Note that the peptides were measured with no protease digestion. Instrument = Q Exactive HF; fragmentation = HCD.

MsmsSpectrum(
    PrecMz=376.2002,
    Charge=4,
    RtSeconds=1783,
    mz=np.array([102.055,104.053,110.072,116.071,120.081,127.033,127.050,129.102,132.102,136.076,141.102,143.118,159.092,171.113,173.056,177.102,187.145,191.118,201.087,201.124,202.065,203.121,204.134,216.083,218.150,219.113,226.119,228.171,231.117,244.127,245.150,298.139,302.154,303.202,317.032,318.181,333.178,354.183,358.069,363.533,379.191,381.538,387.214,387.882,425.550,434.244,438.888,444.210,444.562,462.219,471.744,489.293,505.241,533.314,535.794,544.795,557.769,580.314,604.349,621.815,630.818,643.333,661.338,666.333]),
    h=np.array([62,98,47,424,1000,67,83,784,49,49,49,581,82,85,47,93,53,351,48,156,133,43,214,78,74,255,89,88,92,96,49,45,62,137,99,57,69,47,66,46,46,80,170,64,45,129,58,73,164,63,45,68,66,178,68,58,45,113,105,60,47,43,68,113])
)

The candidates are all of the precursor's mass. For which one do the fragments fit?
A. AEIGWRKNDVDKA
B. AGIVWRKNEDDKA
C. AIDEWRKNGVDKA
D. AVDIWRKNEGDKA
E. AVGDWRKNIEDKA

E

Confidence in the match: 0.99
Matched peaks:
143.118 → a2
387.214 → y9^3
444.562 → y11^3
201.124 → y2-NH3
666.333 → y11^2
580.314 → y9^2
171.113 → b2
159.092 → imm(W)
218.150 → y2
444.210 → y4-H2O
333.178 → y3
462.219 → y4
102.055 → imm(E)
425.550 → y10^3